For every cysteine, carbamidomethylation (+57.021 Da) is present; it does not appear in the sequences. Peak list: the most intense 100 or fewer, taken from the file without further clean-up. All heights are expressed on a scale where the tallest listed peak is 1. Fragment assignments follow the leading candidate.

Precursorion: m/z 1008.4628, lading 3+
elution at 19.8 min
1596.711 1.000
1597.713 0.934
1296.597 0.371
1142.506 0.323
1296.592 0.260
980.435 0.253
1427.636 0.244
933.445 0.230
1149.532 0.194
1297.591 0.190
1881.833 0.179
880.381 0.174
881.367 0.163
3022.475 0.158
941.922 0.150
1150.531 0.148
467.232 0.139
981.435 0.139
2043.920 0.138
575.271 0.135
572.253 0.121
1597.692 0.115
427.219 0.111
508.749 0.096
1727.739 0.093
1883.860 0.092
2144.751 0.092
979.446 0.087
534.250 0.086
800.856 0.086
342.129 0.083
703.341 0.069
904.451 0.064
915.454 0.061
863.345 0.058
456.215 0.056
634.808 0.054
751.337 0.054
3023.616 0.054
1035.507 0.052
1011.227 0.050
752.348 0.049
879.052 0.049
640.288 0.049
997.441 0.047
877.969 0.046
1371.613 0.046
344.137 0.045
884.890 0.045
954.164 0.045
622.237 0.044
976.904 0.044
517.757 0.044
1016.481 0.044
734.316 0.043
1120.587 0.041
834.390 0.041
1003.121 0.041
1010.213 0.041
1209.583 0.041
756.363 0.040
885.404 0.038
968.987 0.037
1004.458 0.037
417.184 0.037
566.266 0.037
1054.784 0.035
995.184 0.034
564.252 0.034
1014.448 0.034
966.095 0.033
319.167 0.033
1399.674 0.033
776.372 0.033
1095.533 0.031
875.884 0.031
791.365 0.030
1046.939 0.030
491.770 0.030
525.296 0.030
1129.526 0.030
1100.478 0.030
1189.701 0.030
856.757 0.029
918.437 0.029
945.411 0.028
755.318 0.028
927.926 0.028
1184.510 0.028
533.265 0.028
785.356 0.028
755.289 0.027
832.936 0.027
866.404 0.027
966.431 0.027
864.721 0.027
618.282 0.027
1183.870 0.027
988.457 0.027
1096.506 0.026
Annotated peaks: 533.265 is y5 | 751.337 is y6 | 880.381 is y7 | 979.446 is y8 | 1142.506 is y9 | 1596.711 is y13 | 1727.739 is y14 | 703.341 is b6 | 834.390 is b7 | 933.445 is b8 | 1149.532 is b10 | 1296.597 is b11 | 1427.636 is b12 | 1881.833 is b16 | 734.316 is y6-NH3 | 863.345 is y7-NH3 | 525.296 is b5-H2O | 915.454 is b8-H2O | 1016.481 is b9-H2O | 342.129 is internal PED | 1150.531 is b10 isotope | 1297.591 is b11 isotope | 1597.713 is y13 isotope
Rank 1: QVTLTCMVTDFMPEDIYVEW(diox)TNNGK, 40% or other, 60%

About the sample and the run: Sample origin: Saccharomyces cerevisiae. The sample: genotype: wild type. Peptides were generated by digestion with trypsin.